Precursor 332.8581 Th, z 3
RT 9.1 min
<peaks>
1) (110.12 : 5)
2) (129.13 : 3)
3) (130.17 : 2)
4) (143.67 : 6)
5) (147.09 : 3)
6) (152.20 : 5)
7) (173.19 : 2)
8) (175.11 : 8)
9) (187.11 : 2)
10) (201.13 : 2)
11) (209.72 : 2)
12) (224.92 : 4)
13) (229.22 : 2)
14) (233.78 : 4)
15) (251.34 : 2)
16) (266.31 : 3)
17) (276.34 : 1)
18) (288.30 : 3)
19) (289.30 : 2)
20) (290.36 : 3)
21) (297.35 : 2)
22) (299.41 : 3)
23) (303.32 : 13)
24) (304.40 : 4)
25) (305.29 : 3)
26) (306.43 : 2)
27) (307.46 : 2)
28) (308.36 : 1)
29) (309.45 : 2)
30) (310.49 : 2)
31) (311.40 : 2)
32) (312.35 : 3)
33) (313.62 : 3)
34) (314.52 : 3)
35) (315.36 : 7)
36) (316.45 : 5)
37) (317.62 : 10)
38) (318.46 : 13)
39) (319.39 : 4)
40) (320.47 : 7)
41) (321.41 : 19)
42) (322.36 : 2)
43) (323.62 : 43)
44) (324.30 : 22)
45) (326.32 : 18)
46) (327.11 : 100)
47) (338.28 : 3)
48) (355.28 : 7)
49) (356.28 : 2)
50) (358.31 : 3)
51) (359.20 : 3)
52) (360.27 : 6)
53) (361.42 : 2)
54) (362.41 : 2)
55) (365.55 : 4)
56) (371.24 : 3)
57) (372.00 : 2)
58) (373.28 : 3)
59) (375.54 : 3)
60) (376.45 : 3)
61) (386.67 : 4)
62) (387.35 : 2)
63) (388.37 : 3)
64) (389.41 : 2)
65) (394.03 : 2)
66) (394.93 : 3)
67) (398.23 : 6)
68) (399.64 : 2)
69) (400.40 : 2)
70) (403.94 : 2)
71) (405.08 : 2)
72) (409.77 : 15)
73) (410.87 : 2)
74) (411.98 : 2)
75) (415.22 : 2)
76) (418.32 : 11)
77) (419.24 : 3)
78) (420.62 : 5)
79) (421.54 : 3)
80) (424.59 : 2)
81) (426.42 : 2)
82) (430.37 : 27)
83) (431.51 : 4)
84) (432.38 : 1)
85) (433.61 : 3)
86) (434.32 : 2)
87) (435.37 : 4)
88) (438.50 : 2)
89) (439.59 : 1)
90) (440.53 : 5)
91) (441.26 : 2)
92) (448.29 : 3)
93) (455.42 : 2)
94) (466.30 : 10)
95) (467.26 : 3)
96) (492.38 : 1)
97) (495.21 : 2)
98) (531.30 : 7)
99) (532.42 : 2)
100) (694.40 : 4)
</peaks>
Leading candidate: HSIQLDKR
ID confidence: secure, 99%
PTMs: none | Chemical formula: C42H73N15O13 | Calculated monoisotopic mass: 995.5512 Da | Mass error: +1.2 ppm | Share of listed intensity explained: 37% | Backbone bonds with an ion: 6 of 7 | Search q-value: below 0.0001 | Order not shown by the fragments: S2-I3
Identified fragments: [(327.11, "p-18^3"), (430.37, "y7^2"), (321.41, "y5-18^2"), (303.32, "y2"), (418.32, "y3"), (466.30, "b4"), (175.11, "y1"), (531.30, "y4"), (694.40, "b6"), (467.26, "b4+i"), (419.24, "y3+i"), (338.28, "b3"), (532.42, "y4+i")]

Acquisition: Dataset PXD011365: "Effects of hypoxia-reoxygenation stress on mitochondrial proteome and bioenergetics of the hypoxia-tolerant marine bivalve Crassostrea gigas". Source species: Magallana gigas. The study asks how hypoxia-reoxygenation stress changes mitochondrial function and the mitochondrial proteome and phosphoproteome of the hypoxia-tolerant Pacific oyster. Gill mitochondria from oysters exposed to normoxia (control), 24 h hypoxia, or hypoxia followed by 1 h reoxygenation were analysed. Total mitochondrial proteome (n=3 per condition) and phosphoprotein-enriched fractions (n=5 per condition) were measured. Sample conditions: material: gill mitochondria; extract: phosphoprotein-enriched mitochondrial proteins. Proteolysis was carried out with trypsin. Fragmentation method: CID. Fragment tolerance: 0.5 m/z.